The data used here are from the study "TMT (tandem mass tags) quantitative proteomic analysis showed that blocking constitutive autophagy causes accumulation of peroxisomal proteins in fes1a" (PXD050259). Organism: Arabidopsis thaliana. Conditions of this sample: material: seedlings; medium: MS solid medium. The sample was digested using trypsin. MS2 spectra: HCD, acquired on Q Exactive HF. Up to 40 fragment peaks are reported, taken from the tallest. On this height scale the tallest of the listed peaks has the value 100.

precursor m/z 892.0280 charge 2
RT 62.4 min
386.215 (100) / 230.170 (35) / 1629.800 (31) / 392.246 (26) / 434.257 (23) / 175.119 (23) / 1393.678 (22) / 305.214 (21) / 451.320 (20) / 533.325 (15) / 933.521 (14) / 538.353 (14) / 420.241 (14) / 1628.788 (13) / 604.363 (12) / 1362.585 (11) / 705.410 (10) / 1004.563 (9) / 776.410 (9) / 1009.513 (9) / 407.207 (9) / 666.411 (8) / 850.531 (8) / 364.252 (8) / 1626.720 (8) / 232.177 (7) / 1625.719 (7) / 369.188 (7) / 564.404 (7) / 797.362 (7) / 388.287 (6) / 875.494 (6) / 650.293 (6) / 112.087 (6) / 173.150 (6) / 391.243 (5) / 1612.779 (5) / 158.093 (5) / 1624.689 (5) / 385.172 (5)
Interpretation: [TMTpro]-EVATLDALQSK[TMTpro]
Probability correct: 99%
Formula: C66[13C]14H137N15[15N]4O25
Monoisotopic mass: 1782.0384 Da
Precursor mass error: +1.7 ppm
Share of listed intensity explained: 28%
Bonds covered: 9 of 10
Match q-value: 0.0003
Measured neutral mass: 1782.041 Da
Fragment matches: 305.214 cleaved tag, 434.257 b(1), 451.320 y(1), 533.325 b(2), 538.353 y(2), 604.363 b(3), 666.411 y(3), 705.410 b(4), 850.531 y(5), 933.521 b(6), 1004.563 b(7)
Probable co-eluting peptide: [TMTpro]-SPTGEVIFGGETMR, 2+, precursor 892.96. Ions: 175.119 y(1), 407.207 y(3), 650.293 y(6), 776.410 b(5), 797.362 y(7), 1009.513 y(9), 1393.678 y(13)